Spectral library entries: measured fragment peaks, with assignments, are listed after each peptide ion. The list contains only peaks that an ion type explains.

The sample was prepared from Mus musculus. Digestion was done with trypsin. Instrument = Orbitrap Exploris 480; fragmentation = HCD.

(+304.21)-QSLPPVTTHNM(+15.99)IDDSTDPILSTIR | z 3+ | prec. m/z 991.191
799.507		100 <y7>
633.392		61 <b3>
110.072		31 <immonium H>
520.307		22 <b2>
175.120		14 <y1>
433.274		13 <b1>
1102.615		13 <y10>
605.396		13 <a3>
690.387		12 <b10(2+)>
1217.641		10 <y11>
1332.670		10 <y12>
615.381		9 <b3-H2O>
1138.086		8 <y21-CH4SO(2+)>
476.285		6 <y4>
1128.664		6 <b8>
305.215		6 <cleaved tag>
294.182		6 <int(PPV)>
1445.754		6 <y13>
926.567		6 <b6>
1528.791		6 <y14-CH4SO>
252.110		5 <int(HN)>
1642.836		5 <y15-CH4SO>
589.369		5 <y5>
1110.653		4 <b8-H2O>
395.230		4 <int(SLPP)>
502.296		4 <b2-H2O>
1027.615		4 <b7>
763.905		4 <b11(2+)>
781.497		3 <y7-H2O>
914.534		3 <y8>
1015.583		3 <y9>
730.445		3 <b4>
288.204		3 <y2>
211.145		3 <int(LP)>
239.114		3 <int(TH)>
405.279		3 <a1>
1170.084		3 <y21(2+)>
624.360		3 <b9-H2O(2+)>
969.856		3 <precursor-CH4SO(3+)>
782.475		2 <y7-NH3>
183.150		2 <int(LP-CO)>
Estimated confidence: 0.99